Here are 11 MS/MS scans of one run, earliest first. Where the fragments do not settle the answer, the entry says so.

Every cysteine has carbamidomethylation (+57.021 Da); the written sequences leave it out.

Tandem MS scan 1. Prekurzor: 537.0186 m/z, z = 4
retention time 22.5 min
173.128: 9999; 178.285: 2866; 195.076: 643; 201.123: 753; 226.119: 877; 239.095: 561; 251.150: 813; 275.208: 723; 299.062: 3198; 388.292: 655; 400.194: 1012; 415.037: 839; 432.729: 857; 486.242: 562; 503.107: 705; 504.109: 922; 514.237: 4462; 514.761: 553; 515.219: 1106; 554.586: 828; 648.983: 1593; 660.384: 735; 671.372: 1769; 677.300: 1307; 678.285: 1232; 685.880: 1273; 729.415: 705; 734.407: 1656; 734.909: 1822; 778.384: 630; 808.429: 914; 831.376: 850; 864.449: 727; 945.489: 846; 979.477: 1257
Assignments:
y2 275.208
y3 388.292
y8 979.477
y14 2+ 831.376
y14 3+ 554.586
y17 3+ 648.983
b2 201.123
b8 2+ 432.729
y6-CH4SO 729.415
a2 173.128
Top candidate: SIGLIHQDNSTDAM[Oxidation]EEIKK
Conf.: 0.90
Modified residues: oxidation on M14
Error: +1.6 ppm
Share of listed intensity explained: 36%
Measured neutral mass: 2144.045 Da
Order not shown by the fragments: S1-I2, G3-I5, H6-D8, N9-T11, D12-E16

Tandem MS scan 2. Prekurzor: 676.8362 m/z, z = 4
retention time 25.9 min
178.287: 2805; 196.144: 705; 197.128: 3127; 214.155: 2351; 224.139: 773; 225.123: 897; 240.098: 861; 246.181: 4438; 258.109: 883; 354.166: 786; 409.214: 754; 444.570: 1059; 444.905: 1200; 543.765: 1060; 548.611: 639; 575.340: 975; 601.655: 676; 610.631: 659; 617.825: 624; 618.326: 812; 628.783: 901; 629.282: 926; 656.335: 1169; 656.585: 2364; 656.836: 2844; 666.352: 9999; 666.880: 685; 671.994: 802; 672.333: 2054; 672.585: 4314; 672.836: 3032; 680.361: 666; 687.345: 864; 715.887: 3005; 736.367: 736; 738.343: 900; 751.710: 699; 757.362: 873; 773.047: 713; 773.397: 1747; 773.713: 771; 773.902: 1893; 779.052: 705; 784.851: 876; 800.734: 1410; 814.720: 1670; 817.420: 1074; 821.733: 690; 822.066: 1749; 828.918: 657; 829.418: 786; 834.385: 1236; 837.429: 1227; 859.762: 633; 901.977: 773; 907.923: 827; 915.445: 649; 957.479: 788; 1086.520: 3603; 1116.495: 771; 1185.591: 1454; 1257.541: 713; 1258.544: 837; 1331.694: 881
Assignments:
y2 246.181
y5 575.340
y11 2+ 617.825
y12 1331.694
y12 2+ 666.352
y12 3+ 444.570
y13 2+ 715.887
y14 2+ 773.397
y15 2+ 837.429
y21 3+ 821.733
b17 3+ 672.333
y15-NH3 2+ 828.918
b2-H2O 224.139
b2-NH3 225.123
b3-NH3 354.166
b6-H2O 738.343
b10-NH3 1257.541
b10-H2O 2+ 628.783
a2 214.155
precursor-NH3 4+ 672.585
internal VP 197.128
internal EQ-H2O 240.098
internal EQ 258.109
y12 3+ isotope 444.905
y11 2+ isotope 618.326
b10-H2O 2+ isotope 629.282
precursor-NH3 4+ isotope 672.836
y14 2+ isotope 773.902
y21 3+ isotope 822.066
y15-NH3 2+ isotope 829.418
b10-NH3 isotope 1258.544
Top candidate: QLEQEQM[Oxidation]KQDVPSFRPGDTVEVK
Conf.: 0.90
Modified residues: oxidation on M7
Error: -0.6 ppm
Share of listed intensity explained: 60%
Measured neutral mass: 2703.316 Da
Order not shown by the fragments: Q1-L2, E3-K8, S13-G17, T19-E21, V22-K23

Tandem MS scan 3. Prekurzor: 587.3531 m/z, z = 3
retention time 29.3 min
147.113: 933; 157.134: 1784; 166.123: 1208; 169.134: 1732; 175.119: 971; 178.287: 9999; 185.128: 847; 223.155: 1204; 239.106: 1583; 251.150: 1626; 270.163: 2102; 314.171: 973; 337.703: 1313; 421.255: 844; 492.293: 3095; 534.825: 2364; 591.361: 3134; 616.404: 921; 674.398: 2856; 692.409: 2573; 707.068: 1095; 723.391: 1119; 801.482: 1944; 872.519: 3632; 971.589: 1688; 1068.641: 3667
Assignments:
y1 147.113
y5 616.404
y7 801.482
y8 872.519
y9 971.589
y10 1068.641
y10 2+ 534.825
b2 251.150
b4 421.255
b5 492.293
b6 591.361
b7 692.409
b7-H2O 674.398
b7-H2O 2+ 337.703
a2 223.155
internal LA-CO 157.134
internal LA 185.128
Top candidate: HLAVAVTPVAGQLDLKK
Conf.: 0.99
Modified residues: none
Error: +1.1 ppm
Share of listed intensity explained: 62%
Measured neutral mass: 1759.037 Da
Order not shown by the fragments: H1-L2, A3-V4, G11-Q12, L13-K16

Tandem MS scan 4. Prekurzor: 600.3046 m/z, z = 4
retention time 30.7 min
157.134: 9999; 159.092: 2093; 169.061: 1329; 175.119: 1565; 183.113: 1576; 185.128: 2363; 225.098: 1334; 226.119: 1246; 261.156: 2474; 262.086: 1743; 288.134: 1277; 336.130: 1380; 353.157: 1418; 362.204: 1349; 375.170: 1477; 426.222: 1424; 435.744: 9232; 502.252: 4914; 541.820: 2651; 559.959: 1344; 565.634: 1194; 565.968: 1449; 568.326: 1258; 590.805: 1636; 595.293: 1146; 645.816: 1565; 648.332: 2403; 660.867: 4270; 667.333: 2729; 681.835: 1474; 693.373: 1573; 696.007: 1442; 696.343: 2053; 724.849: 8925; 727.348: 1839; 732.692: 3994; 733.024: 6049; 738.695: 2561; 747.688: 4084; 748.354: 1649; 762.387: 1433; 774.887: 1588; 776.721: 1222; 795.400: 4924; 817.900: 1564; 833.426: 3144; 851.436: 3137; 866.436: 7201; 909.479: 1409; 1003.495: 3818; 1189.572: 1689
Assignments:
y2 261.156
y3 362.204
y6 648.332
y7 795.400
y8 866.436
y9 1003.495
y9 2+ 502.252
y10 1189.572
y10 2+ 595.293
y11 2+ 645.816
y13 2+ 724.849
y15 2+ 817.900
y19 3+ 696.007
y20 3+ 738.695
b2 185.128
b8 851.436
b8 2+ 426.222
b8-H2O 833.426
a2 157.134
internal SH 225.098
internal TW 288.134
internal QSH 353.157
imm. W 159.092
y19 3+ isotope 696.343
Top candidate: ALQSHLNSVSATWHAFGQTTNK
Conf.: 0.99
Modified residues: none
Error: +2.8 ppm
Share of listed intensity explained: 54%
Measured neutral mass: 2397.189 Da
Order not shown by the fragments: A1-L2, S4-N7, S10-A11, G17-T19, N21-K22

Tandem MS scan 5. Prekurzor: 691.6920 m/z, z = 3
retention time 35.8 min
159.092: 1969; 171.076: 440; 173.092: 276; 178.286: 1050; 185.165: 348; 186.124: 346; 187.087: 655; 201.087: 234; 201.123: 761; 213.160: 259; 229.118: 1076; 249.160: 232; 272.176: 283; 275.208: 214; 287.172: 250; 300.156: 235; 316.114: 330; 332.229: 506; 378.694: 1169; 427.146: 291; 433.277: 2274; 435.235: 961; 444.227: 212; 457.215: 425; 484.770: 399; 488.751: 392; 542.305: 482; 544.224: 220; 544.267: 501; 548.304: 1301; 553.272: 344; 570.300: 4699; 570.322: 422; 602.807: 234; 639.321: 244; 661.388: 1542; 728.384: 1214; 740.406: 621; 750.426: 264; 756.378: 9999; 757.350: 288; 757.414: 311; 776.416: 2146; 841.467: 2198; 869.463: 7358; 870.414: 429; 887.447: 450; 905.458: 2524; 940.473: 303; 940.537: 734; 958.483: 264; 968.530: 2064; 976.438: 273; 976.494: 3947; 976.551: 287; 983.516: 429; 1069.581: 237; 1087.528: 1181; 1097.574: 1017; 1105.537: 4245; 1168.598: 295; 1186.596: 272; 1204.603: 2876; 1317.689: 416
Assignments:
y2 275.208
y3 332.229
y4 433.277
y5 548.304
y6 661.388
y7 776.416
y8 905.458
y9 976.494
y9 2+ 488.751
y10 1105.537
y10 2+ 553.272
y11 1204.603
y11 2+ 602.807
y12 1317.689
b4 457.215
b5 570.300
b6 756.378
b6 2+ 378.694
b7 869.463
b7 2+ 435.235
b8 968.530
b8 2+ 484.770
b9 1097.574
y8-H2O 887.447
y8-H2O 2+ 444.227
y9-H2O 958.483
y10-H2O 1087.528
y10-H2O 2+ 544.267
y11-H2O 1186.596
a5 542.305
a6 728.384
a7 841.467
a8 940.537
a9 1069.581
internal EA-CO 173.092
internal IV-CO 185.165
internal GK 186.124
internal EA 201.087
internal VE-CO 201.123
internal IV 213.160
internal VE 229.118
internal TGK 287.172
internal VEA 300.156
internal AED 316.114
imm. W 159.092
Top candidate: RENGLWIVEAEDIDTGKK
Conf.: 0.99
Modified residues: none
Error: +0.2 ppm
Share of listed intensity explained: 90%
Measured neutral mass: 2072.054 Da
Order not shown by the fragments: R1-G4

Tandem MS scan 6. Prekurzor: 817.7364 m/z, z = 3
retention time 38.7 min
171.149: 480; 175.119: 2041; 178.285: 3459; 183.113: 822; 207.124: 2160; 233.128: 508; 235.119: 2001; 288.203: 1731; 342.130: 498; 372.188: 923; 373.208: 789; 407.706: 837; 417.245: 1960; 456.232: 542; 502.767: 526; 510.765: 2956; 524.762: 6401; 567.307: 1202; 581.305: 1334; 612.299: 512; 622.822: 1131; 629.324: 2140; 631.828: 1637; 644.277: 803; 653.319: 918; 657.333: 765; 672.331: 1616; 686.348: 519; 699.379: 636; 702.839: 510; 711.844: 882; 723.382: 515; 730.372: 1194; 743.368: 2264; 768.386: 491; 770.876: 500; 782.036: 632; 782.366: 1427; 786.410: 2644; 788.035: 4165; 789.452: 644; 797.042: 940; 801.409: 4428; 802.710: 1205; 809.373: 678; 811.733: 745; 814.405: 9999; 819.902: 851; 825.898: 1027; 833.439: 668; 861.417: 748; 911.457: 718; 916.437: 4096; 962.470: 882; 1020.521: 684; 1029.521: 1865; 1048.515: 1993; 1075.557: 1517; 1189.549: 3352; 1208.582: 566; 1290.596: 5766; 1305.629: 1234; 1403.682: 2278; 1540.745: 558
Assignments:
y1 175.119
y2 288.203
y3 417.245
y5 629.324
y6 730.372
y7 801.409
y8 916.437
y9 1029.521
y10 1189.549
y11 1290.596
y12 1403.682
y13 1540.745
y13 2+ 770.876
b6 672.331
b7 743.368
b7 2+ 372.188
b8 814.405
b8 2+ 407.706
b9 911.457
b9 2+ 456.232
b10 1048.515
b10 2+ 524.762
b11 2+ 581.305
b12 2+ 631.828
b13 2+ 711.844
b14 2+ 768.386
b15 2+ 825.898
b16 2+ 861.417
y5-NH3 612.299
b12-H2O 2+ 622.822
b13-H2O 2+ 702.839
a8 786.410
a10 1020.521
precursor-H2O 3+ 811.733
internal PH-CO 207.124
internal PH 235.119
internal PDE 342.130
Top candidate: DRTGLEAAPHLTCIDATPDELR
Conf.: 0.99
Modified residues: only the fixed ones
Error: +0.6 ppm
Share of listed intensity explained: 71%
Measured neutral mass: 2450.187 Da
Order not shown by the fragments: D1-E6, P18-D19

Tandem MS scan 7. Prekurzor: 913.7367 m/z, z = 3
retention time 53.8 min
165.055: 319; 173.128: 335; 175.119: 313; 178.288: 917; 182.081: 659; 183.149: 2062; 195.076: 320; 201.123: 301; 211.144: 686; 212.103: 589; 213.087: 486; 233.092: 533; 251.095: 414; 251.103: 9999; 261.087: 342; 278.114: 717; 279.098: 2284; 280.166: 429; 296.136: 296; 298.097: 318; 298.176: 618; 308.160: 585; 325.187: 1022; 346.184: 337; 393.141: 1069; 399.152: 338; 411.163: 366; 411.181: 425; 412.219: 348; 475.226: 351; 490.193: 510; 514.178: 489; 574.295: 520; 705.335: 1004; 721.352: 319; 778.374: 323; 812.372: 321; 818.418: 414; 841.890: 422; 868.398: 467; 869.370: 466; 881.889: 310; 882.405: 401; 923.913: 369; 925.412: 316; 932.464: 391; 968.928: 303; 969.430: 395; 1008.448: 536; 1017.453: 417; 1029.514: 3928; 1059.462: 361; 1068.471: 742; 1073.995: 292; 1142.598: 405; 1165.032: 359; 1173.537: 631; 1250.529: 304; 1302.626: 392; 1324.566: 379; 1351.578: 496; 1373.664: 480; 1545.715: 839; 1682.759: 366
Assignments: none
Top candidate: not identified
Measured neutral mass: 2738.188 Da

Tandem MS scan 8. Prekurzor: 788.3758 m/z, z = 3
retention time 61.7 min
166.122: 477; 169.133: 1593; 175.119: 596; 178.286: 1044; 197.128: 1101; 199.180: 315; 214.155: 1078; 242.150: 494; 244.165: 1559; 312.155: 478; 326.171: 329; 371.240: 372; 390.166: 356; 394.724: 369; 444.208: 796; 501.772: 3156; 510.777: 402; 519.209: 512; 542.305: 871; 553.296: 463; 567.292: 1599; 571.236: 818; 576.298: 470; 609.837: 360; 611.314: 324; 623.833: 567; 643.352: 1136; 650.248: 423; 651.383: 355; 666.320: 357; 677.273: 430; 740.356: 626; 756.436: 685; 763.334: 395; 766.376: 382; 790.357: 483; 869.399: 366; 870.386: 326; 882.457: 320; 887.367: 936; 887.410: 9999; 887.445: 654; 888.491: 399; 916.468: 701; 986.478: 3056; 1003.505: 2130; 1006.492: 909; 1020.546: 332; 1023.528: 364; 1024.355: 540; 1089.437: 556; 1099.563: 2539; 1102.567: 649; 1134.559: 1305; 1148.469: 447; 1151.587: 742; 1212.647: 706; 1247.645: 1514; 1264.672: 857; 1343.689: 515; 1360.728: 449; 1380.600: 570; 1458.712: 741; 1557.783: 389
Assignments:
y1 175.119
y3 371.240
y5 542.305
y6 643.352
y7 756.436
y8 916.468
y9 1003.505
y10 1102.567
b12 1148.469
y9-NH3 986.478
Top candidate: DGPSAGIAM[Oxidation]CTALVSCLTGNPVR
Conf.: 0.90
Modified residues: oxidation on M9
Error: -1.0 ppm
Share of listed intensity explained: 18%
Measured neutral mass: 2362.106 Da
Order not shown by the fragments: D1-A12, G19-N20, P21-V22

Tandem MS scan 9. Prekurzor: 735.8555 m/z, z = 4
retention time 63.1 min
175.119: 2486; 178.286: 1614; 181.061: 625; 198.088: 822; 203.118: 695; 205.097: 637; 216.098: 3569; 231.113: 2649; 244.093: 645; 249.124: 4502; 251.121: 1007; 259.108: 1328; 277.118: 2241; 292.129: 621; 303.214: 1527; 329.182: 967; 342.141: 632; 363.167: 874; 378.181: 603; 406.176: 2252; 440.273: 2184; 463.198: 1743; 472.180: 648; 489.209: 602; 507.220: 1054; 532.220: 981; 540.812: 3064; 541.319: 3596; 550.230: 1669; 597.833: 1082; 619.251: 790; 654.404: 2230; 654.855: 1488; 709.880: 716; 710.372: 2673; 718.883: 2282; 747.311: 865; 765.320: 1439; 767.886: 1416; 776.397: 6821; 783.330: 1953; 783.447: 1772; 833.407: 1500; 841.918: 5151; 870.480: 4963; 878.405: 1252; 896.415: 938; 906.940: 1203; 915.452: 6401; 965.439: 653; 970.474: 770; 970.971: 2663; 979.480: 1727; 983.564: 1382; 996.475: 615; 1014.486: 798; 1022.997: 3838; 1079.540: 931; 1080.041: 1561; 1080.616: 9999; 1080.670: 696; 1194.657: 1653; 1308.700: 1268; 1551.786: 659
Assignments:
y1 175.119
y2 303.214
y3 440.273
y4 541.319
y5 654.404
y6 783.447
y7 870.480
y8 983.564
y9 1080.616
y9 2+ 540.812
y10 1194.657
y10 2+ 597.833
y11 1308.700
y11 2+ 654.855
y12 2+ 718.883
y13 1551.786
y13 2+ 776.397
y14 2+ 841.918
y15 2+ 915.452
y16 2+ 979.480
y17 2+ 1022.997
y18 2+ 1079.540
b2 277.118
b7 783.330
b8 896.415
y12-H2O 2+ 709.880
y12-NH3 2+ 710.372
y13-NH3 2+ 767.886
y14-NH3 2+ 833.407
y15-NH3 2+ 906.940
y16-H2O 2+ 970.474
y16-NH3 2+ 970.971
y17-NH3 2+ 1014.486
b2-H2O 259.108
b3-H2O 406.176
b4-H2O 463.198
b5-H2O 550.230
b7-H2O 765.320
b8-H2O 878.405
b9-H2O 965.439
a2 249.124
internal SQ-H2O 198.088
internal FG 205.097
internal SQ 216.098
internal DQ 244.093
internal FGS 292.129
internal SQL 329.182
internal SQF 363.167
internal DQNN 472.180
y18 2+ isotope 1080.041
Top candidate: EFFGSSQLSQFMDQNNPLSEITHKR
Conf.: 0.99
Modified residues: none
Error: +1.9 ppm
Share of listed intensity explained: 89%
Measured neutral mass: 2939.393 Da
Order not shown by the fragments: E1-F2, F3-Q7

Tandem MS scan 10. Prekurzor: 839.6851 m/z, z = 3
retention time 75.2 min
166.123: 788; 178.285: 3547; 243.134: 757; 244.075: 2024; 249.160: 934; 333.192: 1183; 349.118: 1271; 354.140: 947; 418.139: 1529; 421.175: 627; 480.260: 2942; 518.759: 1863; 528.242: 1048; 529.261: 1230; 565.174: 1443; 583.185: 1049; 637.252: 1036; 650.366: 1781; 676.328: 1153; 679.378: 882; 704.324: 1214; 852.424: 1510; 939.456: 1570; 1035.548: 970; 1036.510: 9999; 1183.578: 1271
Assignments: none
Top candidate: no reliable match
Measured neutral mass: 2516.033 Da

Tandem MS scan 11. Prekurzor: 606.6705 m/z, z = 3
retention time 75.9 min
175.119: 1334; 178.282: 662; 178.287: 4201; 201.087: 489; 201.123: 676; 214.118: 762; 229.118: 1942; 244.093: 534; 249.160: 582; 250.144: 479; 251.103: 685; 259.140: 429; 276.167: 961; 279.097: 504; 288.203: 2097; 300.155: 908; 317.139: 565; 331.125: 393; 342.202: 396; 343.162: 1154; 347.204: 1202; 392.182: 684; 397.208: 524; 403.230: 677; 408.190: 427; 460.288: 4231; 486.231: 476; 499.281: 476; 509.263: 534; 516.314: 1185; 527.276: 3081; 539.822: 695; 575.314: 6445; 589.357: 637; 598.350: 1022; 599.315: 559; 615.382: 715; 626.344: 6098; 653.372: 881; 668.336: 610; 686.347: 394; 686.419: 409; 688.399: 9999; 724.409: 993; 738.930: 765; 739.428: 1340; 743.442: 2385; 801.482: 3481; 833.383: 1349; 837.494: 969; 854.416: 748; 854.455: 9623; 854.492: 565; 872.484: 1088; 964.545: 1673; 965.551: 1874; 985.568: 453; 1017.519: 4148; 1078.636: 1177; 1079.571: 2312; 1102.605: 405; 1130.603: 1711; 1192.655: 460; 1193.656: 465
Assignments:
y1 175.119
y2 276.167
y3 347.204
y4 460.288
y5 575.314
y6 688.399
y7 801.482
y8 964.545
y9 1079.571
y10 1192.655
b2 317.139
b4 527.276
b5 626.344
b6 739.428
b7 854.455
b8 1017.519
b8 2+ 509.263
b9 1130.603
y2-NH3 259.140
a4 499.281
a5 598.350
a9 1102.605
internal ID-CO 201.123
internal ID 229.118
internal DY-CO 251.103
internal DY 279.097
internal DLA 300.155
internal LID 342.202
internal IDY 392.182
y8 isotope 965.551
y10 isotope 1193.656
Top candidate: RCPLVIDYLIDLATR
Conf.: 0.99
Modified residues: only the fixed ones
Error: +1.5 ppm
Share of listed intensity explained: 70%
Measured neutral mass: 1816.990 Da
Order not shown by the fragments: R1-C2, P3-L4

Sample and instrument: The sample was taken from Escherichia coli. Sample details: run type: fraction series; strain: K12; material: affinity pull-down eluate from cell lysate; genotype: SPA-tagged nusG; treatment: anti-FLAG pull-down, bait NusG; extract: sulfo-SDA crosslinked tryptic peptides, peptide size exclusion fraction; fraction: SEC fraction 08. Enzymatic digestion was performed using trypsin. Instrument for these spectra: Orbitrap Fusion Lumos.